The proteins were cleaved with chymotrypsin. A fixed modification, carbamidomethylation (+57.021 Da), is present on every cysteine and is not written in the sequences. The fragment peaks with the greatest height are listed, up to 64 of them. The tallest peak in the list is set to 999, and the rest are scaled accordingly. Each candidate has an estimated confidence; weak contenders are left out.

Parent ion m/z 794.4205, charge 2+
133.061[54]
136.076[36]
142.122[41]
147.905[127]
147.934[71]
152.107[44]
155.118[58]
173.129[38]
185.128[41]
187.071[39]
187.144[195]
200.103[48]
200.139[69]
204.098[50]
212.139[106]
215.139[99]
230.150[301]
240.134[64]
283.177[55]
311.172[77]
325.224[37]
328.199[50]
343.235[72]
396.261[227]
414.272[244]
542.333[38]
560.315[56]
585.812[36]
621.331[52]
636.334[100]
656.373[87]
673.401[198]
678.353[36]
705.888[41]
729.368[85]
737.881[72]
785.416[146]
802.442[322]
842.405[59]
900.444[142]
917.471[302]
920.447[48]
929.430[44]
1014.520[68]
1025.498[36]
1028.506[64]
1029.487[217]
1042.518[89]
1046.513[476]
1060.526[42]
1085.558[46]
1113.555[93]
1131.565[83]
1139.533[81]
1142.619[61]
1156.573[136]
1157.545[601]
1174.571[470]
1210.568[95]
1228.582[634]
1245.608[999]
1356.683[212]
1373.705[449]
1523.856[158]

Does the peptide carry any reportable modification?
Modifications to report: none.

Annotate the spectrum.
133.061 is y1+; 204.098 is y2+; 560.315 is y5+; 673.401 is y6+; 802.442 is y7+; 917.471 is y8+; 1046.513 is y9+; 1174.571 is y10+; 1245.608 is y11+; 1373.705 is y12+; 737.881 is y13++; 215.139 is b2+; 343.235 is b3+; 414.272 is b4+; 542.333 is b5+; 636.334 is b11++; 187.071 is y2-NH3+; 656.373 is y6-NH3+; 900.444 is y8-NH3+; 1029.487 is y9-NH3+; 1157.545 is y10-NH3+; 1228.582 is y11-NH3+; 1356.683 is y12-NH3+; 678.353 is y12-H2O++; 729.368 is y13-NH3++; 325.224 is b3-H2O+; 396.261 is b4-H2O+; 187.144 is a2+; 785.416 is precursor-H2O++; 185.128 is int(IA); 200.103 is int(AQ); 200.139 is int(KA); 212.139 is int(TK-H2O); 230.150 is int(TK); 328.199 is int(KAQ)

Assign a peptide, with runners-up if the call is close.
LTKAQEDELRSIAN
Match probability: 0.99

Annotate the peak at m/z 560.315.
m/z 560.315 is assigned as y5+, that is, the last 5 residues (RSIAN), charge 1+.

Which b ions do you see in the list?
b2, b3, b4, b5 and b11.

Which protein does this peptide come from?
Fructose-bisphosphate aldolase 1 (aldo-1, P54216), residues 8 to 21.

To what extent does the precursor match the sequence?
The calculated m/z is 794.4205, so the error is 0.0 ppm.